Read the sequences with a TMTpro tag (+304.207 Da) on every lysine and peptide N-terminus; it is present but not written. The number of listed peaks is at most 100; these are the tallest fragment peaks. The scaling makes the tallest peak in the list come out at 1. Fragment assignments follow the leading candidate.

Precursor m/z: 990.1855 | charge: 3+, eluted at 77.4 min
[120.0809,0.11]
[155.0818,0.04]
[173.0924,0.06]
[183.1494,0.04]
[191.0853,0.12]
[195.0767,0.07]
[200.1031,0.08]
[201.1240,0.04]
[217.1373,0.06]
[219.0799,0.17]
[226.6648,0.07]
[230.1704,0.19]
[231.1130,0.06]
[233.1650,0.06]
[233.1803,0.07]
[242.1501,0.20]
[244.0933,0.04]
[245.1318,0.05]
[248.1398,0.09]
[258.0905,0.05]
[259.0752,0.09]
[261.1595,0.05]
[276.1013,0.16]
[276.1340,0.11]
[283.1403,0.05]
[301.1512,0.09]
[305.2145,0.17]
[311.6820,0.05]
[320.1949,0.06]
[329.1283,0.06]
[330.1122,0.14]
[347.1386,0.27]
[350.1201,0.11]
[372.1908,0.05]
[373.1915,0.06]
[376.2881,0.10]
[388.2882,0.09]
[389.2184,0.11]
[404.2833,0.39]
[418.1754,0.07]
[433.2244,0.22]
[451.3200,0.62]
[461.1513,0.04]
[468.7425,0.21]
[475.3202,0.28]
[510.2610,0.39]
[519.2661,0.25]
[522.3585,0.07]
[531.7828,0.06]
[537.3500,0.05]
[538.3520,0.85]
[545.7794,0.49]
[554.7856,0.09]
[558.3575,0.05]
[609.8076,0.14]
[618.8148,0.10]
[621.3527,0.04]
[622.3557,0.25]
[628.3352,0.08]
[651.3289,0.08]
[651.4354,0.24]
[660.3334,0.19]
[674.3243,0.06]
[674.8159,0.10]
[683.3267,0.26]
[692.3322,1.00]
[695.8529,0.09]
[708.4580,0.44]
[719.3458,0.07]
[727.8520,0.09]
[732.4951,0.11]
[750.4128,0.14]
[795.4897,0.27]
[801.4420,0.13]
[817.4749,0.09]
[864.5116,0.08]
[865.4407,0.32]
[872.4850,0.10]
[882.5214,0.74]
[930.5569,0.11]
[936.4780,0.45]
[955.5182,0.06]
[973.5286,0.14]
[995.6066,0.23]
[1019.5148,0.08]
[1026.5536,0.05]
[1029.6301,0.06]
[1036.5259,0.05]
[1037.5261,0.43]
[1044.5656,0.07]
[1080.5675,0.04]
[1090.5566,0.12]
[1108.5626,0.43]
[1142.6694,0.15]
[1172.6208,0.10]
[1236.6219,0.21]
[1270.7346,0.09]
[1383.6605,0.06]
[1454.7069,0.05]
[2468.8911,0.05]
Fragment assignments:
451.3200  y1 +K
538.3520  y2 +S
651.4354  y3 +L
708.4580  y4 +G
795.4897  y5 +S
882.5214  y6 +S
995.6066  y7 +I
1142.6694  y8 +F
1270.7346  y9 +Q
404.2833  b1 +V
475.3202  b2 +A
622.3557  b3 +M(+15.99)
750.4128  b4 +Q
865.4407  b5 +D
936.4780  b6 +A
1037.5261  b7 +T
1108.5626  b8 +A
1236.6219  b9 +Q
1383.6605  b10 +M(+15.99)
1454.7069  b11 +A
864.5116  y6-H2O
558.3575  b3-CH4SO
801.4420  b5-CH4SO
872.4850  b6-CH4SO
973.5286  b7-CH4SO
1019.5148  b7-H2O
1044.5656  b8-CH4SO
1090.5566  b8-H2O
1172.6208  b9-CH4SO
376.2881  a1
1080.5675  a8
155.0818  AT-H2O internal
173.0924  AT internal
191.0853  AM(+15.99)-CO internal
200.1031  AQ internal
201.1240  IS internal
217.1373  ML-CO internal
219.0799  AM(+15.99) internal
233.1650  FI-CO internal
242.1501  LQ internal
244.0933  QD internal
245.1318  ML internal
248.1398  QF-CO internal
261.1595  FI internal
276.1013  M(+15.99)Q internal
276.1340  QF internal
283.1403  TAQ-H2O internal
301.1512  TAQ internal
347.1386  AM(+15.99)Q internal
350.1201  M(+15.99)AM internal
372.1908  ATAQ internal
373.1915  MLQ internal
389.2184  LQF internal
418.1754  AQM(+15.99)A internal
120.0809  immonium F
305.2145  intact tag
Peptide call: VAM(+15.99)QDATAQM(+15.99)AMLQFISSGLSK (confidence 99%)
Theoretical neutral mass: 2967.5365 Da
Precursor error: -0.6 ppm
Matched intensity: 64%
Bonds covered: 20 of 21
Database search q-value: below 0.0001
From protein: Aconitate hydratase, mitochondrial (ACO2, Q99798)
Protein positions: 96-117
Organism: Homo sapiens
Precursor neutral mass: 2967.535 Da
Residues the ladder does not order: M12-L13

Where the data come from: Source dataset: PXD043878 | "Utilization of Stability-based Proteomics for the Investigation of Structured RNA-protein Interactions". Sample source (organism): Homo sapiens. The sample: strain: LNCaP; material: nuclear lysate. Enzyme used for proteolysis: trypsin. MS instrument: Orbitrap Exploris 480 | fragmentation: HCD.